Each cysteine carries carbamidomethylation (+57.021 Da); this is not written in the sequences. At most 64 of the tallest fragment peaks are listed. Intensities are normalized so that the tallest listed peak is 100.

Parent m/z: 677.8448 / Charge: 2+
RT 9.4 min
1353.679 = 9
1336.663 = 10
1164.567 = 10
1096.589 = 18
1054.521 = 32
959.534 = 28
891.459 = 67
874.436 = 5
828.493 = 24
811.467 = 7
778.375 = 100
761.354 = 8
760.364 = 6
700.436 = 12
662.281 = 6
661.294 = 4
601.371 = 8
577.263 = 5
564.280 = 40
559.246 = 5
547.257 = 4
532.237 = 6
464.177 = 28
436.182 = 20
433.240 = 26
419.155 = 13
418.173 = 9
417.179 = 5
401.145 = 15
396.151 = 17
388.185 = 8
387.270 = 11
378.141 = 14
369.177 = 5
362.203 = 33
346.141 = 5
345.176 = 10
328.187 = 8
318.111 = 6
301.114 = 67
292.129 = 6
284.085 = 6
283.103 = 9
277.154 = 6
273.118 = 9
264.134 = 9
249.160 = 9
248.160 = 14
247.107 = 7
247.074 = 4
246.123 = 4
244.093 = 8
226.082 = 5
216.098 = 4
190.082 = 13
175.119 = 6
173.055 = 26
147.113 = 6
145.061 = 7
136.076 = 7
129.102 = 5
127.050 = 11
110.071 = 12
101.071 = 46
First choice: EEHMQVVDLVR
Confidence in the match: 0.99
PTMs: none; Formula: C57H95N17O19S; Theoretical neutral mass: 1353.6711 Da; Precursor error: +2.9 ppm; Intensity explained: 21%; Cleavages seen: 7 of 10; Observed mass: 1353.675 Da; Stretches of unproven order: V7-D8, L9-V10
Peaks accounted for: 101.071 = Imm-Q | 959.534 = y8+ | 828.493 = y7+ | 1096.589 = y9+ | 396.151 = b3+ | 378.141 = b3-H2O+ | 700.436 = y6+ | 110.071 = Imm-H | 387.270 = y3+ | 601.371 = y5+ | 811.467 = y7-NH3+ | 175.119 = y1+

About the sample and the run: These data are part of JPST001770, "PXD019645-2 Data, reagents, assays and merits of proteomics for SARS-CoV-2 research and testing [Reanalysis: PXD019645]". Protease used: trypsin. MS/MS acquired on Orbitrap Fusion Lumos.